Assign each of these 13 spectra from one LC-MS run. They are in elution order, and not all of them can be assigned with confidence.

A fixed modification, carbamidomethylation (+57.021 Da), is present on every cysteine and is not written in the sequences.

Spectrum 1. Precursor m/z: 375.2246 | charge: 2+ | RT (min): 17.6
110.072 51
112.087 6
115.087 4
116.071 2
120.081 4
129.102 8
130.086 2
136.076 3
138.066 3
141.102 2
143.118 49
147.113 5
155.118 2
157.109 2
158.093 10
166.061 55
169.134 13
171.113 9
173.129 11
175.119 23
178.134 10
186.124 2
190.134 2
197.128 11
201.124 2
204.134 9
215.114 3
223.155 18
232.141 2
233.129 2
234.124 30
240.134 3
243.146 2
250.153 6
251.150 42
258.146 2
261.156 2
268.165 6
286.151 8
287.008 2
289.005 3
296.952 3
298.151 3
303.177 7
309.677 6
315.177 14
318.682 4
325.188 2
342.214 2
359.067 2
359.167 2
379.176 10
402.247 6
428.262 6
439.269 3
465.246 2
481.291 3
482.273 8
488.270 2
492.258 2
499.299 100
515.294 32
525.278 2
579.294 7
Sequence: unknown

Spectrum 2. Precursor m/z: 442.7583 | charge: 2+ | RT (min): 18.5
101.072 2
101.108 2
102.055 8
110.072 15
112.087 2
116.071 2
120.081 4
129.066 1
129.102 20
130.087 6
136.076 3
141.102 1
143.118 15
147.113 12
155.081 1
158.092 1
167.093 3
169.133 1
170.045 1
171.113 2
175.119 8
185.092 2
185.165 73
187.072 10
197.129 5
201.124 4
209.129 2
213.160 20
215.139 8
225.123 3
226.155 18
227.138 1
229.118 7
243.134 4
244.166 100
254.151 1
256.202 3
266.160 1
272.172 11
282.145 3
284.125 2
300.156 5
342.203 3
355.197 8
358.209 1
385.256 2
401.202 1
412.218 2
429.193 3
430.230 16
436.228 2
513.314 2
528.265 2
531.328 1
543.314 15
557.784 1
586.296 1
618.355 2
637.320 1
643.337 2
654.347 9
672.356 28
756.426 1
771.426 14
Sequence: IVEIGEPK
Reliability: 95%
Calculated mass: 883.5015 Da | Mass error: +0.6 ppm | Cleavages seen: 6 of 7 | From protein: Signal peptidase I (A1356_05040, A0A291IHH3)
Marked peaks: 147.113 -> y1 +K; 244.166 -> y2 +P; 430.230 -> y4 +GE; 543.314 -> y5 +I; 672.356 -> y6 +E; 771.426 -> y7 +V; 213.160 -> b2 +IV; 342.203 -> b3 +E; 129.102 -> y1-H2O; 130.087 -> y1-NH3; 226.155 -> y2-H2O; 227.138 -> y2-NH3; 355.197 -> y3-H2O; 412.218 -> y4-H2O; 654.347 -> y6-H2O; 185.165 -> a2; 143.118 -> int IG-CO; 171.113 -> int IG; 187.072 -> int GE; 201.124 -> int VE-CO; 215.139 -> int EI-CO; 225.123 -> int EI-H2O; 229.118 -> int VE; 243.134 -> int EI; 282.145 -> int EIG-H2O; 284.125 -> int GEP; 300.156 -> int EIG; 101.108 -> Imm-K; 102.055 -> Imm-E

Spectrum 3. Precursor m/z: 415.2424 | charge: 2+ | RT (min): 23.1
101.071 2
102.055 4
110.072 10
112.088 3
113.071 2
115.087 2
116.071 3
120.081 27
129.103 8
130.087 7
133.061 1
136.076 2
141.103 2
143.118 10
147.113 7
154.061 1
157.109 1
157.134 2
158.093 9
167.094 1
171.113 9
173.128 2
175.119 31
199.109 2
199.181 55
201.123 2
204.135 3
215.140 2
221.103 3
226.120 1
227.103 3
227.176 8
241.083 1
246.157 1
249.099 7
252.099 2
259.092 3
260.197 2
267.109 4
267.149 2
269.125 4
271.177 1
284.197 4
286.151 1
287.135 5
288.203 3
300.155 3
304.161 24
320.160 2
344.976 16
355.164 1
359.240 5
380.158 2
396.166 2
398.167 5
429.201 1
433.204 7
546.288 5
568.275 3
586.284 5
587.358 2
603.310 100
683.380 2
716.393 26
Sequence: LLGLEER
Reliability: 95%
Calculated mass: 828.4705 Da | Mass error: -0.3 ppm | Cleavages seen: 6 of 6 | From protein: ClpV1 family T6SS ATPase (A1356_09565, A0AA91DDM2)
Marked peaks: 175.119 -> y1 +R; 304.161 -> y2 +E; 433.204 -> y3 +E; 546.288 -> y4 +L; 603.310 -> y5 +G; 716.393 -> y6 +L; 227.176 -> b2 +LL; 284.197 -> b3 +G; 157.109 -> y1-H2O; 158.093 -> y1-NH3; 286.151 -> y2-H2O; 287.135 -> y2-NH3; 586.284 -> y5-NH3; 199.181 -> a2; 143.118 -> int LG-CO; 171.113 -> int LG; 241.083 -> int EE-H2O; 259.092 -> int EE; 300.155 -> int GLE; 429.201 -> int GLEE; 102.055 -> Imm-E; 112.088 -> Imm-R-NH3

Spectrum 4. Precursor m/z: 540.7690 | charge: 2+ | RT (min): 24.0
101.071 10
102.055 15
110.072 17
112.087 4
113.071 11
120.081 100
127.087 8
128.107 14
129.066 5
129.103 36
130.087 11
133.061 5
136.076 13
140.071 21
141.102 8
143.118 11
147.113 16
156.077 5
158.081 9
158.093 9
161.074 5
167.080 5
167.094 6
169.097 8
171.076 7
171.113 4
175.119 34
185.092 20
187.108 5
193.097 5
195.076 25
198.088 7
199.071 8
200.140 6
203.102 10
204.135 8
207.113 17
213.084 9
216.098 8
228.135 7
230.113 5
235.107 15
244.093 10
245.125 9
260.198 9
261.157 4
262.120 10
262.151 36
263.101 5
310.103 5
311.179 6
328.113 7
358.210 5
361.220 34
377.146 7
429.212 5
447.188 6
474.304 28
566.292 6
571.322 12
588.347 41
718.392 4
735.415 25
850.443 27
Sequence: ETDFNLVSR
Reliability: 99%
Calculated mass: 1079.5247 Da | Mass error: -1.2 ppm | Cleavages seen: 7 of 8
Marked peaks: 175.119 -> y1 +R; 262.151 -> y2 +S; 361.220 -> y3 +V; 474.304 -> y4 +L; 588.347 -> y5 +N; 735.415 -> y6 +F; 850.443 -> y7 +D; 158.093 -> y1-NH3; 245.125 -> y2-NH3; 571.322 -> y5-NH3; 718.392 -> y6-NH3; 213.084 -> b2-H2O; 328.113 -> b3-H2O; 102.055 -> a1; 203.102 -> a2; 169.097 -> int VS-H2O; 187.108 -> int VS; 200.140 -> int NL-CO; 228.135 -> int NL; 235.107 -> int DF-CO; 262.120 -> int FN; 263.101 -> int DF; 377.146 -> int DFN; 112.087 -> Imm-R-NH3; 120.081 -> Imm-F

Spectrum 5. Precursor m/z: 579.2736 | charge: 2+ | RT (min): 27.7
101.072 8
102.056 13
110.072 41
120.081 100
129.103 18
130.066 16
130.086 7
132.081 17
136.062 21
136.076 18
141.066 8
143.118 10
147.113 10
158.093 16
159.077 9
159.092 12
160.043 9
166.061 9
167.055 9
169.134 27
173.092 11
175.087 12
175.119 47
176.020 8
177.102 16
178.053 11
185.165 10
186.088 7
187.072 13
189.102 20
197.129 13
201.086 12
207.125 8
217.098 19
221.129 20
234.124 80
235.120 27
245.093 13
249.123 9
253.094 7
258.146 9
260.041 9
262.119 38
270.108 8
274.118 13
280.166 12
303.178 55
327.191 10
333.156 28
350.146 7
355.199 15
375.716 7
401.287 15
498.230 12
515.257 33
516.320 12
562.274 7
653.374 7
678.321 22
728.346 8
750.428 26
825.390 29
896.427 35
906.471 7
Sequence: NFAFYPDGAR
Reliability: 90%
Calculated mass: 1156.5302 Da | Mass error: +2.1 ppm | Cleavages seen: 6 of 9 | From protein: Methyltransferase type 11 (A1356_12185, A0AA91DCI3)
Marked peaks: 175.119 -> y1 +R; 303.178 -> y3 +GA; 515.257 -> y5 +PD; 678.321 -> y6 +Y; 825.390 -> y7 +F; 896.427 -> y8 +A; 262.119 -> b2 +NF; 333.156 -> b3 +A; 158.093 -> y1-NH3; 498.230 -> y5-NH3; 245.093 -> b2-NH3; 234.124 -> a2; 270.108 -> int PDG; 120.081 -> Imm-F; 136.076 -> Imm-Y

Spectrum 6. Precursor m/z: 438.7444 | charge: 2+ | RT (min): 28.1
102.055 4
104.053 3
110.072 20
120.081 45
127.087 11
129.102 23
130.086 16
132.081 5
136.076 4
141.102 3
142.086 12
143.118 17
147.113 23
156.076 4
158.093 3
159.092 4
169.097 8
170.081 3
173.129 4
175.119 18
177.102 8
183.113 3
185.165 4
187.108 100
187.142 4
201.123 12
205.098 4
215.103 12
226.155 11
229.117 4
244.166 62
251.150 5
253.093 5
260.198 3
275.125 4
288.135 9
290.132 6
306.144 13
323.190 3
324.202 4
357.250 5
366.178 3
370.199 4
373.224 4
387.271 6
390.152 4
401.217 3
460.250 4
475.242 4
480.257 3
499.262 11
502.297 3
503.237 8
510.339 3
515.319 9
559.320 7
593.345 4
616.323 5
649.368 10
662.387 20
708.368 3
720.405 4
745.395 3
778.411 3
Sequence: DVFGTLPK
Reliability: 80%
Marked peaks: 147.113 -> y1 +K; 244.166 -> y2 +P; 357.250 -> y3 +L; 515.319 -> y5 +GT; 662.387 -> y6 +F; 215.103 -> b2 +DV; 129.102 -> y1-H2O; 130.086 -> y1-NH3; 226.155 -> y2-H2O; 187.108 -> a2; 177.102 -> int FG-CO; 205.098 -> int FG; 288.135 -> int FGT-H2O; 306.144 -> int FGT; 120.081 -> Imm-F

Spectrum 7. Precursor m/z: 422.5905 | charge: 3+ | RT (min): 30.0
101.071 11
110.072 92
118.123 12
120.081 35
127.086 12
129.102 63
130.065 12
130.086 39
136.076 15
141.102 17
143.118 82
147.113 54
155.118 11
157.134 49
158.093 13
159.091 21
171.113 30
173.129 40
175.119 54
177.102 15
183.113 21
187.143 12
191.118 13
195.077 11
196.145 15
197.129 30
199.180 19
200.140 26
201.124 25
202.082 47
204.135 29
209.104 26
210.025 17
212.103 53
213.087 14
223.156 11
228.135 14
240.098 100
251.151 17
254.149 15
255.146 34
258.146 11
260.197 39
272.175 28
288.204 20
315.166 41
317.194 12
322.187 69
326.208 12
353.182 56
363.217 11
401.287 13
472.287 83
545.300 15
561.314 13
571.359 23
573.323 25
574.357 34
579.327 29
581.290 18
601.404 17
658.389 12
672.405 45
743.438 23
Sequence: LAHLSGLSNLIK
Reliability: 90%
Calculated mass: 1264.7503 Da | Mass error: -0.5 ppm | Cleavages seen: 6 of 11 | From protein: Dihydroorotate dehydrogenase (quinone) (pyrD, A0A291IFC6)
Marked peaks: 147.113 -> y1 +K; 260.197 -> y2 +I; 187.143 -> y3^2+ +L; 574.357 -> y5 +SN; 322.187 -> b3 +LAH; 579.327 -> b6 +LSG; 129.102 -> y1-H2O; 130.086 -> y1-NH3; 561.314 -> b6-H2O; 157.134 -> a2; 258.146 -> int LSG; 315.166 -> int LSN; 110.072 -> Imm-H

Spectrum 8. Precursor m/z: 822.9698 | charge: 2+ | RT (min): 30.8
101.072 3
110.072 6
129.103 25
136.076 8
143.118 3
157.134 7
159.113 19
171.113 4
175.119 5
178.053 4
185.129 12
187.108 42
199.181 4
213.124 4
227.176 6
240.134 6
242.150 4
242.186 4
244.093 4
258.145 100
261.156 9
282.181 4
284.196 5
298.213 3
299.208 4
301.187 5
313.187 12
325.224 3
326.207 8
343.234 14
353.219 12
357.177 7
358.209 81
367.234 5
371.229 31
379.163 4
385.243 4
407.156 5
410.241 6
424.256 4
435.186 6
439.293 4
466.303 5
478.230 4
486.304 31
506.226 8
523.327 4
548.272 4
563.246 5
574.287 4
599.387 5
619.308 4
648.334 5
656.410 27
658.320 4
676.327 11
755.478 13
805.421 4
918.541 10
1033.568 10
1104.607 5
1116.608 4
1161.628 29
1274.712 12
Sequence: none found

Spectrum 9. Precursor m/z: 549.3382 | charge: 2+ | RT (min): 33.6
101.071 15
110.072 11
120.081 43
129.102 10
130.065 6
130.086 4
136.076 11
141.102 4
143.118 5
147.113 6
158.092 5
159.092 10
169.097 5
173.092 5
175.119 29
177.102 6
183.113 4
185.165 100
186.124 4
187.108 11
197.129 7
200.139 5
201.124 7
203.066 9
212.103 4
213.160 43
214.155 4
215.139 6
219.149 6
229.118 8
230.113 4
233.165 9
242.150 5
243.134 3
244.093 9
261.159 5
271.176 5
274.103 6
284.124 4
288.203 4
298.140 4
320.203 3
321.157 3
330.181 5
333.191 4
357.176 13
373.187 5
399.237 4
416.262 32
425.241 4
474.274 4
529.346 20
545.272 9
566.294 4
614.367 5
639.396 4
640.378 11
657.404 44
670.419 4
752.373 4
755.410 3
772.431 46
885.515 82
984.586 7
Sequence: LVLDQIGALR
Reliability: 99%
Calculated mass: 1096.6604 Da | Mass error: +1.3 ppm | Cleavages seen: 8 of 9
Marked peaks: 175.119 -> y1 +R; 288.203 -> y2 +L; 416.262 -> y4 +GA; 529.346 -> y5 +I; 657.404 -> y6 +Q; 772.431 -> y7 +D; 885.515 -> y8 +L; 984.586 -> y9 +V; 213.160 -> b2 +LV; 158.092 -> y1-NH3; 271.176 -> y2-NH3; 399.237 -> y4-NH3; 640.378 -> y6-NH3; 755.410 -> y7-NH3; 185.165 -> a2; 201.124 -> int LD-CO; 214.155 -> int QI-CO; 229.118 -> int LD; 242.150 -> int QI; 244.093 -> int DQ; 357.176 -> int LDQ; 101.071 -> Imm-Q

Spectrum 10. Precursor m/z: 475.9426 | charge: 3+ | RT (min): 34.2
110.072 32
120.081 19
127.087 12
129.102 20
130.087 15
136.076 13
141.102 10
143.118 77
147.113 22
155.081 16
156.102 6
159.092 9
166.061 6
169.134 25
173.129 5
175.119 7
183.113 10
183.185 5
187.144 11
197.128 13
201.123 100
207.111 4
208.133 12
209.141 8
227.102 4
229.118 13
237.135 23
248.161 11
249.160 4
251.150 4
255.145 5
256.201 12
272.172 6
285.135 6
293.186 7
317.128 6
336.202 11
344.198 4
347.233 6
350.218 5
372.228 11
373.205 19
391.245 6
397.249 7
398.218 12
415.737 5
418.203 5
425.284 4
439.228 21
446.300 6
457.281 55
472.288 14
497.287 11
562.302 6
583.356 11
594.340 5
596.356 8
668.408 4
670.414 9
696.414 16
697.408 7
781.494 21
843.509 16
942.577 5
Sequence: DLTGPVFLHVVTK
Reliability: 95%
Calculated mass: 1424.8028 Da | Mass error: +2.3 ppm | Cleavages seen: 8 of 12
Marked peaks: 147.113 -> y1 +K; 248.161 -> y2 +T; 347.233 -> y3 +V; 446.300 -> y4 +V; 583.356 -> y5 +H; 843.509 -> y7 +FL; 942.577 -> y8 +V; 229.118 -> b2 +DL; 129.102 -> y1-H2O; 130.087 -> y1-NH3; 201.123 -> a2; 336.202 -> int HVV; 344.198 -> int PVF; 350.218 -> int LHV; 398.218 -> int FLH; 457.281 -> int PVFL; 497.287 -> int VFLH; 594.340 -> int PVFLH; 110.072 -> Imm-H; 120.081 -> Imm-F

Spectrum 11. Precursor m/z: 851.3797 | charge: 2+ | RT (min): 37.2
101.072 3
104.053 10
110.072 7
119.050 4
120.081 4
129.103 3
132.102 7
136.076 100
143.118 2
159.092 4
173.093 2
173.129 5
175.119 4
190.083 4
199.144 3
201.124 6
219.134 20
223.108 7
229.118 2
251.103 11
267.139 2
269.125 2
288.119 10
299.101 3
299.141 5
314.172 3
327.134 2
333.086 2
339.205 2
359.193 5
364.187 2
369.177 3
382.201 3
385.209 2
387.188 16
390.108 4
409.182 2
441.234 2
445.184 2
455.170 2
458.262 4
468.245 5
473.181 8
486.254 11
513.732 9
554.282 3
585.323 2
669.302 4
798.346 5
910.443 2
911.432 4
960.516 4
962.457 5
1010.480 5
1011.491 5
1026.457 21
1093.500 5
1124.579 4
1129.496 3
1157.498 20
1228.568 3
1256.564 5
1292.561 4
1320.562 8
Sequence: M[Oxidation]STHPVELDMYYSL
Reliability: 95%
Calculated mass: 1700.7426 Da | Mass error: +1.3 ppm | Cleavages seen: 9 of 13
Marked peaks: 132.102 -> y1 +L; 219.134 -> y2 +S; 382.201 -> y3 +Y; 473.181 -> b4; 669.302 -> b6 +PV; 798.346 -> b7 +E; 911.432 -> b8 +L; 1026.457 -> b9 +D; 513.732 -> b9^2+; 1157.498 -> b10 +M; 1320.562 -> b11 +Y; 201.124 -> y2-H2O; 364.187 -> y3-H2O; 409.182 -> b4-CH4SO; 455.170 -> b4-H2O; 962.457 -> b9-CH4SO; 1093.500 -> b10-CH4SO; 1256.564 -> b11-CH4SO; 445.184 -> a4; 1129.496 -> a10; 1292.561 -> a11; 223.108 -> int YS-CO; 229.118 -> int VE; 251.103 -> int YS; 299.141 -> int YY-CO; 327.134 -> int YY; 554.282 -> int PVELD; 104.053 -> Imm-M; 110.072 -> Imm-H; 136.076 -> Imm-Y

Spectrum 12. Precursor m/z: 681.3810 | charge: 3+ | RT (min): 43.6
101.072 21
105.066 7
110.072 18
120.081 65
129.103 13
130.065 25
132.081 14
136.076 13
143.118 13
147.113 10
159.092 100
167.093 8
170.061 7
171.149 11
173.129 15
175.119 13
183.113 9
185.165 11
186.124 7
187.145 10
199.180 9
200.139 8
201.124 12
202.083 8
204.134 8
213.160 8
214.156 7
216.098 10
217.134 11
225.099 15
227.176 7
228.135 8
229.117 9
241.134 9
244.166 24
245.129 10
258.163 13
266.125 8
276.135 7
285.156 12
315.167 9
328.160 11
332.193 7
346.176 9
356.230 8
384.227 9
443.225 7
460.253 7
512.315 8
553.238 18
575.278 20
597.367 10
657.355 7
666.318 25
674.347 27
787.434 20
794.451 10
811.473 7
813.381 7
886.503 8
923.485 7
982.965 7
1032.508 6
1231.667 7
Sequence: LGNVINTVPFTVIVDQQGK
Reliability: 99%
Calculated mass: 2041.1208 Da | Mass error: +0.2 ppm | Cleavages seen: 11 of 18 | From protein: Redoxin (A1356_22540, A0A291IH39)
Marked peaks: 147.113 -> y1 +K; 204.134 -> y2 +G; 332.193 -> y3 +Q; 460.253 -> y4 +Q; 575.278 -> y5 +D; 674.347 -> y6 +V; 787.434 -> y7 +I; 886.503 -> y8 +V; 1231.667 -> y11 +PFT; 285.156 -> b3 +LGN; 384.227 -> b4 +V; 811.473 -> b8; 129.103 -> y1-H2O; 186.124 -> y2-H2O; 315.167 -> y3-NH3; 443.225 -> y4-NH3; 657.355 -> y12-NH3^2+; 794.451 -> b8-NH3; 143.118 -> a2; 356.230 -> a4; 346.176 -> int PFT; 101.072 -> Imm-Q; 120.081 -> Imm-F

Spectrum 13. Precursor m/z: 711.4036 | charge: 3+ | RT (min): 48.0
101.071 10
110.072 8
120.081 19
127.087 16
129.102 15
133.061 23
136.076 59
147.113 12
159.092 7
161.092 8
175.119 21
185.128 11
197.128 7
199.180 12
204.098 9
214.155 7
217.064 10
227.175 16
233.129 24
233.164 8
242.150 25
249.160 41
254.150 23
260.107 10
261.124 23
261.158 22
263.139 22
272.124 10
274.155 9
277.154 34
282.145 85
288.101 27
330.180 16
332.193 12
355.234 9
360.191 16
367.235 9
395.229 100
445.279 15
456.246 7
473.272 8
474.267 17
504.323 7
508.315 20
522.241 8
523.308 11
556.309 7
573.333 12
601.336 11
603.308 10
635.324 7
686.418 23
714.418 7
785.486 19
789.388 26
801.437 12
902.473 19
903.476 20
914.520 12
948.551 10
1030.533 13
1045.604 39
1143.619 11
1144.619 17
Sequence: TSTLALTNATLPYVLQLANK
Reliability: 90%
Calculated mass: 2131.1889 Da | Mass error: +0.0 ppm | Cleavages seen: 9 of 19
Marked peaks: 147.113 -> y1 +K; 261.158 -> y2 +N; 332.193 -> y3 +A; 445.279 -> y4 +L; 573.333 -> y5 +Q; 686.418 -> y6 +L; 785.486 -> y7 +V; 948.551 -> y8 +Y; 1045.604 -> y9 +P; 523.308 -> y9^2+; 129.102 -> y1-H2O; 556.309 -> y5-NH3; 272.124 -> b3-H2O; 456.246 -> b5-H2O; 161.092 -> a2; 355.234 -> int LQL; 360.191 -> int PYV; 473.272 -> int LPYV; 601.336 -> int PYVLQ; 714.418 -> int PYVLQL; 101.071 -> Imm-Q; 136.076 -> Imm-Y

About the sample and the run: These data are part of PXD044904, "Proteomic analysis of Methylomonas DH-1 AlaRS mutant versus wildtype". Species: Methylomonas sp. Cell lysate proteins (100 µg) in TEAB reduced with DTT, alkylated with IAA, trypsin-digested, desalted on Oasis HLB; nanoLC on PepMap C18 50 cm, 130 min gradient; Q Exactive Plus positive mode, data-dependent top 12. Enzyme used for proteolysis: trypsin. Instrument = Q Exactive Plus; fragmentation = HCD.